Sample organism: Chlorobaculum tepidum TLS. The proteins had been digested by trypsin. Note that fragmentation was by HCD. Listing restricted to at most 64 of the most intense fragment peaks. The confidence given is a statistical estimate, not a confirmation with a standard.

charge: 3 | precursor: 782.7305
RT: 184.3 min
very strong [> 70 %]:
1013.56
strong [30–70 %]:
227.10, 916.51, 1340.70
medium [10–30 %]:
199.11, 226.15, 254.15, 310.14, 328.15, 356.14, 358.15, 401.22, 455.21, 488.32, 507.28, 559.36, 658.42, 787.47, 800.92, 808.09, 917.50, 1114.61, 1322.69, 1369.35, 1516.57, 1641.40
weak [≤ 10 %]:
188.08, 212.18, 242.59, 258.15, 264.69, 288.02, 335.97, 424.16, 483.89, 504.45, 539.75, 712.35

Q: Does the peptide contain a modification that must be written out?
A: No modification to report.

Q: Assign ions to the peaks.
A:
488.32  y4
559.36  y5 +A
658.42  y6 +V
787.47  y7 +E
916.51  y8 +E
1013.56  y9 +P
507.28  y9++
1114.61  y10 +T
1340.70  y12 +PE
358.15  b3 +NGW
712.35  b7
1322.69  y12-H2O
199.11  TP internal
227.10  PE internal
254.15  PGV internal
258.15  VAS internal
310.14  PET-H2O internal
328.15  PET internal
356.14  PEE internal
401.22  PGVF internal
455.21  PEEV internal

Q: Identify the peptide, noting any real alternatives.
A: NGWTPGVFFPETPEEVASLLR - 99%